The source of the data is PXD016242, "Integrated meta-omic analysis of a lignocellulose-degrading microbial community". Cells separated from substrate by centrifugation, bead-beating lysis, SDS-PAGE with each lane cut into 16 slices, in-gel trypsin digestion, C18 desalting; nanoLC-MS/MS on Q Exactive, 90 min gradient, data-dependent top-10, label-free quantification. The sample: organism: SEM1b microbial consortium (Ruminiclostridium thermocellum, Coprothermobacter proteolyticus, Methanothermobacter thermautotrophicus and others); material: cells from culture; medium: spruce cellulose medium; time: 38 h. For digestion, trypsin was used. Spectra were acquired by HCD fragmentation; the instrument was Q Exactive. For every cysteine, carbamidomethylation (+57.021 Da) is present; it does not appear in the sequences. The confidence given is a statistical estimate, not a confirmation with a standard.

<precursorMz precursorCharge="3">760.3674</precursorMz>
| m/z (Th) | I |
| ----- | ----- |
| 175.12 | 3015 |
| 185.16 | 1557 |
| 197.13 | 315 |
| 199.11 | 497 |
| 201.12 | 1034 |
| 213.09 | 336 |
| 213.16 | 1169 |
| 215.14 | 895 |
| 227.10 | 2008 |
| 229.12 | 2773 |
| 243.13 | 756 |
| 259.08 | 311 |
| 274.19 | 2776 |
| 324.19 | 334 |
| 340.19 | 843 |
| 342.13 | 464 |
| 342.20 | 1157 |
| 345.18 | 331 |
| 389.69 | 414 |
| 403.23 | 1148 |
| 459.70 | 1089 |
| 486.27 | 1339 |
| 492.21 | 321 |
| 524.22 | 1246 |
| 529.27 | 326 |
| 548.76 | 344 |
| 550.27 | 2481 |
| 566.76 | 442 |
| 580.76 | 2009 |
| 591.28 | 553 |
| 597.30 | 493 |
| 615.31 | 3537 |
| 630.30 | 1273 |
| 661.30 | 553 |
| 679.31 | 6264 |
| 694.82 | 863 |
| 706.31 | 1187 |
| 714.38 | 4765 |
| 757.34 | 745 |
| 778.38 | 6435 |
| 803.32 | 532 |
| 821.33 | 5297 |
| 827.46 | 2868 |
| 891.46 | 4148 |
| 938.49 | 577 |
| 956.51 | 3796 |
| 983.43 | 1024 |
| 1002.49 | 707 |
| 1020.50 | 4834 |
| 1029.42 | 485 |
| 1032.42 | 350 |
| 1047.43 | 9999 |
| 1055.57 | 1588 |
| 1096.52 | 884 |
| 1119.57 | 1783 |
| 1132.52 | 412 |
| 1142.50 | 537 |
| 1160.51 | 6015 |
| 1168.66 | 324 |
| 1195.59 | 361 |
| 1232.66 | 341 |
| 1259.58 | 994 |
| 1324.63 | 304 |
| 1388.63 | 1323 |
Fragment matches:
ion	m/z
y(1) +R	175.12
y(2) +V	274.19
y(3) +E	403.23
y(4) +M[Oxidation]	550.27
y(5) +E	679.31
y(6) +V	778.38
y(6) 2+	389.69
y(7) +L	891.46
y(8) +E	1020.50
b(11)	1259.58
b(11) 2+	630.30
b(12) +E	1388.63
b(12) 2+	694.82
y(4)-CH4SO	486.27
y(5)-CH4SO	615.31
y(5)-H2O	661.30
y(6)-CH4SO	714.38
y(7)-CH4SO	827.46
y(8)-CH4SO	956.51
y(8)-H2O	1002.49
int(ELV-H2O)	324.19
int(ELV)	342.20
Leading candidate: KADMVDDEELIELVEM[Oxidation]EVR
Confidence: very likely
Molecular formula: C95H159N23O37S2
Calculated monoisotopic mass: 2278.0709 Da
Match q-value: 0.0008
Residues whose order the peaks leave open: K1-I11